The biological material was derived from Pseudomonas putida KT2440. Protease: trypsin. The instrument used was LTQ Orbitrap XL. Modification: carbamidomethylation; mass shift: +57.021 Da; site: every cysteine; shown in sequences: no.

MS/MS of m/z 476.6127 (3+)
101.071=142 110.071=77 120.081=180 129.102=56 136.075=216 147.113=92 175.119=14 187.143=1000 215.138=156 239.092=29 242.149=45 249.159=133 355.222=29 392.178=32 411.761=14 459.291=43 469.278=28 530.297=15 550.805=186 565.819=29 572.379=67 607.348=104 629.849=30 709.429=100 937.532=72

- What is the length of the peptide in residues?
  It has 13 residues.

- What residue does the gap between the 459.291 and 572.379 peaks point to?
  With a residue mass of 113.084, leucine or isoleucine (L/I) matches the gap of 113.088.

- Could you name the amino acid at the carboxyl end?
  Lysine (K)

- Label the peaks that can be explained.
  110.071 [imm. H], 129.102 [y1-H2O], 136.075 [imm. Y], 147.113 [y1], 187.143 [a2], 215.138 [b2], 242.149 [internal ALG], 355.222 [y7++], 392.178 [internal LYD], 411.761 [y8++], 459.291 [y5], 469.278 [y9++], 550.805 [y10++], 572.379 [y6], 607.348 [y11++], 709.429 [y7], 937.532 [y9]

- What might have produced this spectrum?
  TLLYDLHLALGAK, probability 0.99

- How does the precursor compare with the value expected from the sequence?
  Theoretical m/z 476.6134; mass error -1.5 ppm.

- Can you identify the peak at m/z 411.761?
  m/z 411.761 is assigned as y8++, that is, the last 8 residues (LHLALGAK), charge 2+.

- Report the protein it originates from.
  Aminomethyltransferase (gcvT, Q88CI7), residues 5 to 17.

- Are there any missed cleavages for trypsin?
  No site was missed.